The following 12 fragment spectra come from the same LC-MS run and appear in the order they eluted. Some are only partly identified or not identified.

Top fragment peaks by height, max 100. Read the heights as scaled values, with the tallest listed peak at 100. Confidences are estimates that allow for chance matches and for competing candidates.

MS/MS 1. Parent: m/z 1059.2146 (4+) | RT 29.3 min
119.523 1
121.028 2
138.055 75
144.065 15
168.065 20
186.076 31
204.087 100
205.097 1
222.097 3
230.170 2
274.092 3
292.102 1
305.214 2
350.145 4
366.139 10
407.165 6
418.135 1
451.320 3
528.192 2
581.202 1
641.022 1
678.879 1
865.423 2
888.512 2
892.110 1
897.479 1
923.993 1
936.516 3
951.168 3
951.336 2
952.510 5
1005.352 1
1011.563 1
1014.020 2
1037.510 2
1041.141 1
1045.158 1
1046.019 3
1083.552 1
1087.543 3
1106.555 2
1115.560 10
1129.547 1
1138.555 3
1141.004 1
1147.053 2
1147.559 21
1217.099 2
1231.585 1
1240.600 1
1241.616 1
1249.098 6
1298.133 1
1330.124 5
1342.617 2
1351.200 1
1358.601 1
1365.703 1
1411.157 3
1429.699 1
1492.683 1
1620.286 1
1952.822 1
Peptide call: [+304.2071]-GANDSTSAMPEQM[+15.9949]K[+304.2071] with an N-glycan of about 2143 Da, composition not settled, 0.90
Labelled peaks: 451.320: y1 | 952.510: y5 | 1083.552: y6 | 1241.616: y8 | 1429.699: y10 | 888.512: y5-CH4SO | 1365.703: y10-CH4SO | 138.055: HexNAc fragment | 144.065: HexNAc fragment | 168.065: HexNAc-2H2O | 186.076: HexNAc-H2O | 204.087: HexNAc | 366.139: HexHexNAc | 528.192: Hex2HexNAc | 1046.019: Y0++ | 1147.559: Y1++ | 1249.098: Y2++ | 1330.124: Y3++ | 1411.157: Y4++ | 305.214: whole tag

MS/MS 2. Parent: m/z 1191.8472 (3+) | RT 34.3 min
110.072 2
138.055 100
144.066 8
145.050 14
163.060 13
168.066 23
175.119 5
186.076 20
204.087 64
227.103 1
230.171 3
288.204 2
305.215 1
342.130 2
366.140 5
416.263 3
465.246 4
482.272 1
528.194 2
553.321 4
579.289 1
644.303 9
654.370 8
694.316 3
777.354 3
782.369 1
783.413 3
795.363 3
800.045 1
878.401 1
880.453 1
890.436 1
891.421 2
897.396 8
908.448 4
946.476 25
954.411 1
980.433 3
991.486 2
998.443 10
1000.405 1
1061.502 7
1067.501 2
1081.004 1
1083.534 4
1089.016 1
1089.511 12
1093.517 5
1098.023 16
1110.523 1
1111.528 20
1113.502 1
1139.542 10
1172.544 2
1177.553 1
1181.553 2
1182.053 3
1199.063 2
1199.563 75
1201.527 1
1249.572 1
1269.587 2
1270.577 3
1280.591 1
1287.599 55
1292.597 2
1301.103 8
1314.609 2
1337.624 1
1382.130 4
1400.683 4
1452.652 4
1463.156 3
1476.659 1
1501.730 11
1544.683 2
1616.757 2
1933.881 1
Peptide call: [+304.2071]-C[+57.0215]N[+1378.4757]DTIPEDYETHQLR, 0.90
From protein: Cartilage oligomeric matrix protein (COMP, P49747)
Position in protein: 741-755
Labelled peaks: 175.119: y1 | 288.204: y2 | 416.263: y3 | 553.321: y4 | 654.370: y5 | 783.413: y6 | 946.476: y7 | 1061.502: y8 | 1287.599: y10 | 644.303: y10++ | 1400.683: y11 | 1501.730: y12 | 1616.757: y13 | 465.246: b1 | 579.289: b2 | 694.316: b3 | 795.363: b4 | 908.448: b5 | 1249.572: b8 | 1172.544: y9-H2O | 1269.587: y10-H2O | 1270.577: y10-NH3 | 777.354: b4-H2O | 890.436: b5-H2O | 891.421: b5-NH3 | 880.453: a5 | 138.055: HexNAc fragment | 144.066: HexNAc fragment | 168.066: HexNAc-2H2O | 186.076: HexNAc-H2O | 204.087: HexNAc | 366.140: HexHexNAc | 528.194: Hex2HexNAc | 800.045: Y1+++ | 1098.023: Y0++ | 1199.563: Y1++ | 1301.103: Y2++ | 1382.130: Y3++ | 1463.156: Y4++ | 227.103: int PE | 342.130: int PED | 110.072: immonium H | 305.215: whole tag

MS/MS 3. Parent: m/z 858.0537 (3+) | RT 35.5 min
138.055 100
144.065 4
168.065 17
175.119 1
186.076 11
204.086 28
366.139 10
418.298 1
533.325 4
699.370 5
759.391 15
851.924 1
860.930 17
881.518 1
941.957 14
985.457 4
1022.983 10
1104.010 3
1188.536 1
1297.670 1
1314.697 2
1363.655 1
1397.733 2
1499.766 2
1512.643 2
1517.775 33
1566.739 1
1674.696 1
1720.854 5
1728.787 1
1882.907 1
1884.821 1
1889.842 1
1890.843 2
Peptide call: [+304.2071]-LDGSTN[+1257.4494]FTR, 0.90
From protein: Fibroleukin (FGL2, Q14314)
Position in protein: 258-266
Labelled peaks: 175.119: y1 | 418.298: b1 | 533.325: b2 | 138.055: HexNAc fragment | 144.065: HexNAc fragment | 168.065: HexNAc-2H2O | 186.076: HexNAc-H2O | 204.086: HexNAc | 366.139: HexHexNAc | 759.391: Y1++ | 860.930: Y2++ | 941.957: Y3++ | 1022.983: Y4++ | 1104.010: Y5++ | 1314.697: Y0 | 1517.775: Y1 | 1720.854: Y2 | 1882.907: Y3

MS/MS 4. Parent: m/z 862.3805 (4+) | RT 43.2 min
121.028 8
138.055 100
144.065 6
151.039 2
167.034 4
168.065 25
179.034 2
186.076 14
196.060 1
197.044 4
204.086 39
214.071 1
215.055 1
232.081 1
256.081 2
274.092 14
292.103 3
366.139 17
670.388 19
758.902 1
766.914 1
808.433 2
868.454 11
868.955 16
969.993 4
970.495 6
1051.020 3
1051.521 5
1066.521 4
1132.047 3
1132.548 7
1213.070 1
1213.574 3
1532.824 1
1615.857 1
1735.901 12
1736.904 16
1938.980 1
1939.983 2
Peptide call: no confident match

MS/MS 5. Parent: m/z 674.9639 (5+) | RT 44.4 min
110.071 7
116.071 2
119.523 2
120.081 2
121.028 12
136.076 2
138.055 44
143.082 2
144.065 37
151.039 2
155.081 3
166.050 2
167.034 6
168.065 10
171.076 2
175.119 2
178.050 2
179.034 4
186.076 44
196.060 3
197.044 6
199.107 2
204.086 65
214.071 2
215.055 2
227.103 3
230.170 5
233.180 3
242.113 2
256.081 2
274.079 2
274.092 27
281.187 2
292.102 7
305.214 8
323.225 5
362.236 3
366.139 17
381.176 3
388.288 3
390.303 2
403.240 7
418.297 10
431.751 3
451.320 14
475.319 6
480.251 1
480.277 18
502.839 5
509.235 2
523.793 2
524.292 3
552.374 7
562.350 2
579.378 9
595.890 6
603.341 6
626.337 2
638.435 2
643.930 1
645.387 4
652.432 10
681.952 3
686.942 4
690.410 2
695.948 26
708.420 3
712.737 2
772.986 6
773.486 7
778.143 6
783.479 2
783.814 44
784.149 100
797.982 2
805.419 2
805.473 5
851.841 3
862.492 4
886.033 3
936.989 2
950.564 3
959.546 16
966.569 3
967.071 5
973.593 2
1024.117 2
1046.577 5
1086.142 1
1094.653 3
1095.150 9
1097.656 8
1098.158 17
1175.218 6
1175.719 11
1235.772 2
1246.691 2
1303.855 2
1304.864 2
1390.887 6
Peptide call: [+304.2071]-IGPK[+304.2071]VSLSPGPEQK[+304.2071] + O-linked sugar of composition HexNAc2Hex2NeuAc1 (+1021.360 Da) (site open), 0.90
Labelled peaks: 451.320: y1 | 579.378: y2 | 708.420: y3 | 805.473: y4 | 403.240: y4++ | 862.492: y5 | 431.751: y5++ | 959.546: y6 | 480.277: y6++ | 1046.577: y7 | 523.793: y7++ | 1246.691: y9 | 966.569: y13++ | 418.297: b1 | 475.319: b2 | 502.839: b4++ | 552.374: b5++ | 595.890: b6++ | 1303.855: b7 | 652.432: b7++ | 1390.887: b8 | 695.948: b8++ | 772.986: b10++ | 886.033: b12++ | 562.350: y2-NH3 | 690.410: y3-H2O | 686.942: b8-H2O++ | 390.303: a1 | 138.055: HexNAc fragment | 144.065: HexNAc fragment | 168.065: HexNAc-2H2O | 186.076: HexNAc-H2O | 204.086: HexNAc | 274.092: NeuAc-H2O | 292.102: NeuAc | 366.139: HexHexNAc | 783.814: Y0+++ | 1175.218: Y0++ | 155.081: int GP | 199.107: int PE-CO | 227.103: int PE | 242.113: int SPG | 381.176: int PGPE | 509.235: int PGPEQ | 305.214: whole tag | 524.292: y7++ iso1 | 773.486: b10++ iso1 | 784.149: Y0+++ iso1 | 967.071: y13++ iso1 | 1175.719: Y0++ iso1 | 1304.864: b7 iso1

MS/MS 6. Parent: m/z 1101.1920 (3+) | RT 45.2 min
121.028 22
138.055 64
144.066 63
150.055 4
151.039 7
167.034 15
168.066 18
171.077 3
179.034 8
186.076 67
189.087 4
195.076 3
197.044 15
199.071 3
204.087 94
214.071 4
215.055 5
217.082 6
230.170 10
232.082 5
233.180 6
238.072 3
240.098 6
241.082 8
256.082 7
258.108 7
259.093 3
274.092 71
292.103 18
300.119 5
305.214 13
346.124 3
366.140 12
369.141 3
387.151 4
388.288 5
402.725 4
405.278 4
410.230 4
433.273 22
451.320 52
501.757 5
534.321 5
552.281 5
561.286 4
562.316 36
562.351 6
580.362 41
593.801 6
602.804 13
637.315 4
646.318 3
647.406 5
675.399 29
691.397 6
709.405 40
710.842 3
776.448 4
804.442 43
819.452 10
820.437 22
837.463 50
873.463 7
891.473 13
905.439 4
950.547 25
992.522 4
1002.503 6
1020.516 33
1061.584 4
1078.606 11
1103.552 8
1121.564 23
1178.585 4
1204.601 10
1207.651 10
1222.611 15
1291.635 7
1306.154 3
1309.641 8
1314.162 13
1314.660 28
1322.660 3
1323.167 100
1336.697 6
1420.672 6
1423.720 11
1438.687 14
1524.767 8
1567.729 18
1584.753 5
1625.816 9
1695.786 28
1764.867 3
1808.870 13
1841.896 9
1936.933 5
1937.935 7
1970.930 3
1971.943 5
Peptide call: [+304.2071]-QEIESETTSEEQIQEEK[+304.2071], carrying O-linked sugar of composition HexNAc1Hex1NeuAc1 (+656.228 Da) at an undetermined site, 0.90
Labelled peaks: 451.320: y1 | 580.362: y2 | 709.405: y3 | 837.463: y4 | 950.547: y5 | 1078.606: y6 | 1207.651: y7 | 1336.697: y8 | 1423.720: y9 | 1524.767: y10 | 1625.816: y11 | 1841.896: y13 | 1970.930: y14 | 433.273: b1 | 562.316: b2 | 675.399: b3 | 804.442: b4 | 891.473: b5 | 1020.516: b6 | 1121.564: b7 | 1222.611: b8 | 1309.641: b9 | 1438.687: b10 | 1567.729: b11 | 1695.786: b12 | 1808.870: b13 | 1936.933: b14 | 562.351: y2-H2O | 691.397: y3-H2O | 819.452: y4-H2O | 820.437: y4-NH3 | 410.230: y4-H2O++ | 1061.584: y6-NH3 | 873.463: b5-H2O | 1002.503: b6-H2O | 1103.552: b7-H2O | 1204.601: b8-H2O | 1291.635: b9-H2O | 1420.672: b10-H2O | 405.278: a1 | 534.321: a2 | 647.406: a3 | 776.448: a4 | 992.522: a6 | 138.055: HexNAc fragment | 144.066: HexNAc fragment | 168.066: HexNAc-2H2O | 186.076: HexNAc-H2O | 204.087: HexNAc | 274.092: NeuAc-H2O | 292.103: NeuAc | 366.140: HexHexNAc | 1323.167: Y0++ | 171.077: int TS-H2O | 189.087: int TS | 199.071: int ES-H2O | 217.082: int ES | 240.098: int EQ-H2O | 241.082: int EE-H2O | 258.108: int EQ | 259.093: int EE | 346.124: int ESE | 369.141: int EEQ-H2O | 387.151: int EEQ | 305.214: whole tag | 1937.935: b14 iso1 | 1971.943: y14 iso1

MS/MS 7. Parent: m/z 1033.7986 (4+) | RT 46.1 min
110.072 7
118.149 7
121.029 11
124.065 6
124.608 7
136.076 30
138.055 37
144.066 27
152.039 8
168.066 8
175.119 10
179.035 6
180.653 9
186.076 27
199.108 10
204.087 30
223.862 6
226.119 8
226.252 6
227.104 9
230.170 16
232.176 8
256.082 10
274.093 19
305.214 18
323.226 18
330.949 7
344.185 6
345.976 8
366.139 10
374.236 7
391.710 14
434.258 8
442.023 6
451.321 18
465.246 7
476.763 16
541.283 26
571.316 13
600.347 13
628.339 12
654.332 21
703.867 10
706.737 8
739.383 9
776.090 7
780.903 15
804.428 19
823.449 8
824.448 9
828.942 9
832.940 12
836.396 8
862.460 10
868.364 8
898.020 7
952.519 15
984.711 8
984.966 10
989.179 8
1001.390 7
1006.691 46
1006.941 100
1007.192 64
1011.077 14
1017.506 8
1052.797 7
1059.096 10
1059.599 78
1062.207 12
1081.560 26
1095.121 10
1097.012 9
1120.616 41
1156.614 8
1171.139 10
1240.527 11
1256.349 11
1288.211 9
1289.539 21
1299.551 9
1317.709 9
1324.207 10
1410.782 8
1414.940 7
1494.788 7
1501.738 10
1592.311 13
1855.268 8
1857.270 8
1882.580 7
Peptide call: [+304.2071]-EHGPGVAEPEVATAPPEK[+304.2071]EIPSLDQEK[+304.2071] plus O-linked sugar of composition HexNAc1Hex1 (+365.132 Da), site not determined, 0.90
Labelled peaks: 451.321: y1 | 823.449: y4 | 1120.616: y7 | 898.020: y10++ | 1011.077: y12++ | 1059.599: y13++ | 706.737: y13+++ | 1095.121: y14++ | 434.258: b1 | 571.316: b2 | 628.339: b3 | 391.710: b5++ | 952.519: b7 | 476.763: b7++ | 1081.560: b8 | 541.283: b8++ | 654.332: b10++ | 703.867: b11++ | 739.383: b12++ | 1324.207: b20++ | 780.903: b13-H2O++ | 600.347: a3 | 138.055: HexNAc fragment | 144.066: HexNAc fragment | 168.066: HexNAc-2H2O | 186.076: HexNAc-H2O | 204.087: HexNAc | 366.139: HexHexNAc | 1256.349: Y0+++ | 199.108: int EP-CO | 227.104: int EP | 110.072: immonium H | 305.214: whole tag | 824.448: y4 iso1

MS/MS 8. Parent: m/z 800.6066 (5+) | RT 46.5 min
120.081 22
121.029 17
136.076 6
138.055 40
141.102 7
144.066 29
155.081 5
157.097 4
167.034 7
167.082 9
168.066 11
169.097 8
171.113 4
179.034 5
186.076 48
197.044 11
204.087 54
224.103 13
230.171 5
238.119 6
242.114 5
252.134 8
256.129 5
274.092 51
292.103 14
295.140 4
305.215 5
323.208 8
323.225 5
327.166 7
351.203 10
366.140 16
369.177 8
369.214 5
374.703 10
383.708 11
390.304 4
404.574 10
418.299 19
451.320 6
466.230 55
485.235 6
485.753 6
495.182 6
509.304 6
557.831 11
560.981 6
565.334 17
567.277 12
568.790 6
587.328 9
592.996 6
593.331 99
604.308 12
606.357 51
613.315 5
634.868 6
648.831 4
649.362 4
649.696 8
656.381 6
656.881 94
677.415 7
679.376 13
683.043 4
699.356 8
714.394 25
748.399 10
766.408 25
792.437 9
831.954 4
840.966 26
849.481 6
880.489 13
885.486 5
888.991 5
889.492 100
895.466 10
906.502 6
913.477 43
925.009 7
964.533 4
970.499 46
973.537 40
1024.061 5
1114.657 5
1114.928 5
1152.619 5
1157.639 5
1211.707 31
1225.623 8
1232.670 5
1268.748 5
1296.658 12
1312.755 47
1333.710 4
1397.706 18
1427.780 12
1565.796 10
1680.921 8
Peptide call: [+304.2071]-IM[+15.9949]NSFGPSAATPAPPGVDTPPPSRPEK[+304.2071] and O-linked sugar of composition HexNAc1Hex1NeuAc1 (+656.228 Da), position not fixed by the fragments, 0.90
Labelled peaks: 451.320: y1 | 677.415: y3 | 509.304: y6++ | 1114.657: y7 | 557.831: y7++ | 1211.707: y8 | 606.357: y8++ | 404.574: y8+++ | 1312.755: y9 | 656.881: y9++ | 1427.780: y10 | 714.394: y10++ | 792.437: y12++ | 1680.921: y13 | 840.966: y13++ | 560.981: y13+++ | 889.492: y14++ | 593.331: y14+++ | 925.009: y15++ | 973.537: y16++ | 649.362: y16+++ | 1024.061: y17++ | 683.043: y17+++ | 418.299: b1 | 565.334: b2 | 679.376: b3 | 766.408: b4 | 913.477: b5 | 970.499: b6 | 1225.623: b9 | 1296.658: b10 | 1397.706: b11 | 1565.796: b13 | 831.954: y13-H2O++ | 880.489: y14-H2O++ | 964.533: y16-H2O++ | 748.399: b4-H2O | 849.481: b5-CH4SO | 895.466: b5-H2O | 906.502: b6-CH4SO | 1333.710: b11-CH4SO | 390.304: a1 | 885.486: a5 | 138.055: HexNAc fragment | 144.066: HexNAc fragment | 168.066: HexNAc-2H2O | 186.076: HexNAc-H2O | 204.087: HexNAc | 274.092: NeuAc-H2O | 292.103: NeuAc | 366.140: HexHexNAc | 1114.928: Y0+++ | 141.102: int PA-CO | 155.081: int GP | 157.097: int GV | 169.097: int PA | 224.103: int GPS-H2O | 238.119: int PSA-H2O | 242.114: int GPS | 252.134: int PPG | 256.129: int PSA | 327.166: int PSAA | 351.203: int PPGV | 369.177: int PGVD | 466.230: int PPGVD | 567.277: int PPGVDT | 120.081: immonium F | 305.215: whole tag | 649.696: y16+++ iso1

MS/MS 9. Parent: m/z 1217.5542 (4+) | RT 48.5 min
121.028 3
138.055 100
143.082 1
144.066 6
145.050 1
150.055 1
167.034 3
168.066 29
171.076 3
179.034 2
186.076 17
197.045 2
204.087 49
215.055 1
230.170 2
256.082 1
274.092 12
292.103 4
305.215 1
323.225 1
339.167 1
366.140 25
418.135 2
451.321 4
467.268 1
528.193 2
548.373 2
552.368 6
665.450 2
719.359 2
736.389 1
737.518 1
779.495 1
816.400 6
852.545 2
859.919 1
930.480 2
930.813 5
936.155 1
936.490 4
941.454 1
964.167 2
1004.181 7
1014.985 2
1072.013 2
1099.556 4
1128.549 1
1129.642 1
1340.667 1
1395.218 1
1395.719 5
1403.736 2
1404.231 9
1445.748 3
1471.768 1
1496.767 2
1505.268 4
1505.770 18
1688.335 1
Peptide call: [+304.2071]-K[+304.2071]DTC[+57.0215]TQEC[+57.0215]SYFNITK[+304.2071], glycosylated (about 2060 Da of glycan, composition uncertain), 0.90
Labelled peaks: 451.321: y1 | 552.368: y2 | 665.450: y3 | 779.495: y4 | 737.518: b1 | 852.545: b2 | 1471.768: b7 | 736.389: b7++ | 816.400: b8++ | 859.919: b9++ | 941.454: b10++ | 1014.985: b11++ | 1072.013: b12++ | 1128.549: b13++ | 138.055: HexNAc fragment | 144.066: HexNAc fragment | 168.066: HexNAc-2H2O | 186.076: HexNAc-H2O | 204.087: HexNAc | 274.092: NeuAc-H2O | 292.103: NeuAc | 366.140: HexHexNAc | 528.193: Hex2HexNAc | 936.490: Y0+++ | 1004.181: Y1+++ | 1404.231: Y0++ | 1505.770: Y1++ | 1688.335: Y3++ | 305.215: whole tag

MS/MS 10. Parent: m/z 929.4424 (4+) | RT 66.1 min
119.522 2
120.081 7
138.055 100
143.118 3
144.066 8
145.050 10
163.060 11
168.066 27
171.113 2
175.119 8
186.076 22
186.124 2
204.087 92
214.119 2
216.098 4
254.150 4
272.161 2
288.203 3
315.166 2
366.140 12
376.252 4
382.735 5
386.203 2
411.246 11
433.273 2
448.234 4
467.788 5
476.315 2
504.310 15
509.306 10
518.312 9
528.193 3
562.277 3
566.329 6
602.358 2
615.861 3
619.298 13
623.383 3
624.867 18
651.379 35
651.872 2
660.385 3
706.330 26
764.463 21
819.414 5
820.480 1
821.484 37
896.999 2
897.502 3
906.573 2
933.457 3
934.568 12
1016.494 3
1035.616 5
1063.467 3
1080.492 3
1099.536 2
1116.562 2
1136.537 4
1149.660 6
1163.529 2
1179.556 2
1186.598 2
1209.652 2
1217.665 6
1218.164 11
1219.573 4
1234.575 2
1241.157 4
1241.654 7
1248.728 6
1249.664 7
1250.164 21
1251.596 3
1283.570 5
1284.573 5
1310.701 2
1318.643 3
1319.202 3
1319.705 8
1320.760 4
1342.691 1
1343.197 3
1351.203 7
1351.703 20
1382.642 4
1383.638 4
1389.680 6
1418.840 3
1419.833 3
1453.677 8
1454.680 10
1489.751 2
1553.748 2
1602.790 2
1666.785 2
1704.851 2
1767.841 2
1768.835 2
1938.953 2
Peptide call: [+304.2071]-AGAFLGLTNVAVM[+15.9949]N[+1216.4229]LSGNC[+57.0215]LR, 0.90
From protein: Insulin-like growth factor-binding protein complex acid labile subunit (IGFALS, P35858)
Position in protein: 355-375
Labelled peaks: 175.119: y1 | 288.203: y2 | 448.234: y3 | 562.277: y4 | 619.298: y5 | 706.330: y6 | 819.414: y7 | 933.457: y8 | 1080.492: y9 | 1179.556: y10 | 376.252: b1 | 433.273: b2 | 504.310: b3 | 651.379: b4 | 764.463: b5 | 821.484: b6 | 934.568: b7 | 1035.616: b8 | 1149.660: b9 | 1248.728: b10 | 1418.840: b12 | 1016.494: y9-CH4SO | 1063.467: y9-NH3 | 1186.598: y11-CH4SO | 476.315: a3 | 623.383: a4 | 906.573: a7 | 138.055: HexNAc fragment | 144.066: HexNAc fragment | 168.066: HexNAc-2H2O | 186.076: HexNAc-H2O | 204.087: HexNAc | 366.140: HexHexNAc | 528.193: Hex2HexNAc | 1249.664: Y0++ | 1351.203: Y1++ | 143.118: int LG-CO | 171.113: int LG | 186.124: int NV-CO | 214.119: int NV | 216.098: int TN | 254.150: int GLT-H2O | 272.161: int GLT | 315.166: int TNV | 386.203: int GLTN | 120.081: immonium F | 1250.164: Y0++ iso1 | 1351.703: Y1++ iso1 | 1419.833: b12 iso1

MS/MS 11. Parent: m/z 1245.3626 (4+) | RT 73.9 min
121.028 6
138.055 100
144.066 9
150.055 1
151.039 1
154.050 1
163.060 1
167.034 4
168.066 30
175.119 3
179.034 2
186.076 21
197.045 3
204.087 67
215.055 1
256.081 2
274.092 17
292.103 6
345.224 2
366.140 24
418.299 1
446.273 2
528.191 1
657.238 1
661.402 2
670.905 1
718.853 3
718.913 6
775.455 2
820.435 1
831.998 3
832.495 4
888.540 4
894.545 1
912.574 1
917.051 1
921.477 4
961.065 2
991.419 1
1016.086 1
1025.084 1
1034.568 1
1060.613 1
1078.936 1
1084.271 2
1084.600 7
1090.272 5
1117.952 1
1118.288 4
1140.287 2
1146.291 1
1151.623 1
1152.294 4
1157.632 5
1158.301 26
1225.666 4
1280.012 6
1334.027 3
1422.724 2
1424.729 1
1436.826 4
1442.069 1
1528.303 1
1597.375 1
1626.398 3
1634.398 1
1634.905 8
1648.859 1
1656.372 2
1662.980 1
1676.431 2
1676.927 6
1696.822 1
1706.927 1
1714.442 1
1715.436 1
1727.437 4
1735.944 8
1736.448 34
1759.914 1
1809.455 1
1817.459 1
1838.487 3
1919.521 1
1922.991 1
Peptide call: [+304.2071]-LSLHRPALEDLLLGSEAN[+1710.5977]LTC[+57.0215]TLTGLR, 0.90
Labelled peaks: 175.119: y1 | 345.224: y3 | 446.273: y4 | 820.435: y7 | 921.477: y8 | 1034.568: y9 | 418.299: b1 | 661.402: b9++ | 1436.826: b10 | 718.913: b10++ | 775.455: b11++ | 1662.980: b12 | 831.998: b12++ | 888.540: b13++ | 917.051: b14++ | 1025.084: b16++ | 1060.613: b17++ | 894.545: b5-NH3 | 1016.086: b16-H2O++ | 138.055: HexNAc fragment | 144.066: HexNAc fragment | 168.066: HexNAc-2H2O | 186.076: HexNAc-H2O | 204.087: HexNAc | 274.092: NeuAc-H2O | 292.103: NeuAc | 366.140: HexHexNAc | 528.191: Hex2HexNAc | 657.238: HexHexNAcNeuAc | 1157.632: Y1+++ | 1634.398: Y0++ | 1735.944: Y1++ | 832.495: b12++ iso1

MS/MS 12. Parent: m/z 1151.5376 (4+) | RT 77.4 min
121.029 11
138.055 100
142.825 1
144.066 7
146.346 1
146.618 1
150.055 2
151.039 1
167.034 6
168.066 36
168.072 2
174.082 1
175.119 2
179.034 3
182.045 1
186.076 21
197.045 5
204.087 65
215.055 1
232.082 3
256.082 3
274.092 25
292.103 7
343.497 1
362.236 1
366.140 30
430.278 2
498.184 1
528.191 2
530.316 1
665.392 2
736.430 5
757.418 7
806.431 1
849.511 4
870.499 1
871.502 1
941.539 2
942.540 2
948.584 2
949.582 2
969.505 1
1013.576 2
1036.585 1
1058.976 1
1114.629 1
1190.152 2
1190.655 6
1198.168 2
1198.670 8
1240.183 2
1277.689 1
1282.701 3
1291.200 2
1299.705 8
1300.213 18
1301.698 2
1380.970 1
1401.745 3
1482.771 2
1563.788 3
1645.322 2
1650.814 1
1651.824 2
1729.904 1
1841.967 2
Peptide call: [+304.2071]-GFGVAIVGNYTAALPTEAALR carrying about 2206 Da of N-glycan of unsettled composition, taking the precursor as the M+2 isotope peak, 0.90
Labelled peaks: 175.119: y1 | 430.278: y4 | 757.418: y7 | 870.499: y8 | 941.539: y9 | 362.236: b1 | 665.392: b4 | 736.430: b5 | 849.511: b6 | 948.584: b7 | 1282.701: b10 | 138.055: HexNAc fragment | 144.066: HexNAc fragment | 168.066: HexNAc-2H2O | 186.076: HexNAc-H2O | 204.087: HexNAc | 274.092: NeuAc-H2O | 292.103: NeuAc | 366.140: HexHexNAc | 528.191: Hex2HexNAc | 1198.168: Y0++ | 1299.705: Y1++ | 871.502: y8 iso1 | 1300.213: Y1++ iso1

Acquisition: Derived from Homo sapiens. Glycoproteomic profiling of human aortic valve leaflets to study extracellular matrix and proteoglycan (hyalectan) remodeling in calcific aortic valve disease. Control valves from transplant donors were compared with noncalcified and calcified regions of diseased valves, multiplexed by TMTpro labelling with a pooled reference channel. Conditions of this sample: material: aortic valve leaflet; extract: guanidine HCl extract, glycopeptide enriched (HILIC-Z); multiplexed groups: control valve, noncalcified and calcified regions of diseased valve, pooled reference. Protease: trypsin. Instrument: Orbitrap Ascend, HCD.